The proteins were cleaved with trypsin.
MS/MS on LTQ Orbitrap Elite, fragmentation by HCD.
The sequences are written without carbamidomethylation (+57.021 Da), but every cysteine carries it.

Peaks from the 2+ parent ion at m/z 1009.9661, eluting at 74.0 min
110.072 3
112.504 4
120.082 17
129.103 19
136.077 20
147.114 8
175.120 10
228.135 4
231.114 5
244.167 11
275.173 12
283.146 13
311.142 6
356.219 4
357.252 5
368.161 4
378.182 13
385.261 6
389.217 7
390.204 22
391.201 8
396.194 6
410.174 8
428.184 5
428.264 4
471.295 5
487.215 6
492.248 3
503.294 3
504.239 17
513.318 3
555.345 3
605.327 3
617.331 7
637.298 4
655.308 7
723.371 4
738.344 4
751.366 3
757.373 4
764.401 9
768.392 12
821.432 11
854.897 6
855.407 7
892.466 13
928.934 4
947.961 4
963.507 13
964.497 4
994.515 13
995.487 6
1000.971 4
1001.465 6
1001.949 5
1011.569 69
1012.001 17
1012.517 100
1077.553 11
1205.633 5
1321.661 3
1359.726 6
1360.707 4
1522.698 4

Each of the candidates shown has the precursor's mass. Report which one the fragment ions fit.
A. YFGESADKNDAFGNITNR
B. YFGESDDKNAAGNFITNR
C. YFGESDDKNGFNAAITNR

B, i.e. YFGESDDKNAAGNFITNR.

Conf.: 0.99
Ion assignments:
- y3, 390.20
- imm(Y), 136.08
- imm(F), 120.08
- y8, 892.47
- a2, 283.15
- y9, 963.51
- y10, 1077.55
- y7, 821.43
- y1, 175.12
- y6, 764.40
- b2, 311.14
- parent-17^2, 1001.47
- y16^2, 854.90
- y11, 1205.63
- y14, 1522.70
- b3, 368.16
- parent-18^2, 1000.97
- y4, 503.29